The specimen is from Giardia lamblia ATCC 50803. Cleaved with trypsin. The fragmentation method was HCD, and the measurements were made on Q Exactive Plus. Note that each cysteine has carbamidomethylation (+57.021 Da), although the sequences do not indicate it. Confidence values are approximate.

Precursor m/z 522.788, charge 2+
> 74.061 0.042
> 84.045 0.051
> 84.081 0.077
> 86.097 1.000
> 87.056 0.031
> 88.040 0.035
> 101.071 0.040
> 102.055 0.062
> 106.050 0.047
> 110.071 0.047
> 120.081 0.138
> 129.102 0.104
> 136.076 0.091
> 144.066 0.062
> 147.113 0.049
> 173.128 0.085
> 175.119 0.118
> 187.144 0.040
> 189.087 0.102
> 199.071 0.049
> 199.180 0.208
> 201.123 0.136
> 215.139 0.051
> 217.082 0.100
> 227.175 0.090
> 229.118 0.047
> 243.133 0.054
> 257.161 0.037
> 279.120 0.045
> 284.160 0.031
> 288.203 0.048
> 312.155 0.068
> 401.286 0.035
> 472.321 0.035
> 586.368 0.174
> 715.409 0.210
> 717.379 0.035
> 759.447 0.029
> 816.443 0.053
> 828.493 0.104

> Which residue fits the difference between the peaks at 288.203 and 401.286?
A gap of 113.083 fits leucine or isoleucine (L/I), residue mass 113.084.

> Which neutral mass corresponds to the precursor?
In daltons, 1043.561, from (m/z − 1.00728) × 2.

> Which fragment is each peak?
  175.119 y1
  288.203 y2
  401.286 y3
  472.321 y4
  586.368 y5
  715.409 y6
  828.493 y7
  217.082 b2
  199.071 b2-H2O
  312.155 b3-H2O
  88.040 a1
  189.087 a2
  187.144 internal TL-CO
  199.180 internal IL-CO
  215.139 internal TL
  227.175 internal IL
  243.133 internal LE
  74.061 immonium T
  84.045 immonium E-H2O
  86.097 immonium L/I
  87.056 immonium N
  102.055 immonium E

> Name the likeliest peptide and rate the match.
DTLENAILR, 99%

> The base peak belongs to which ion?
That's immonium L/I at m/z 86.097, in other words the immonium ion of leucine or isoleucine.

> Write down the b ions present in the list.
b2.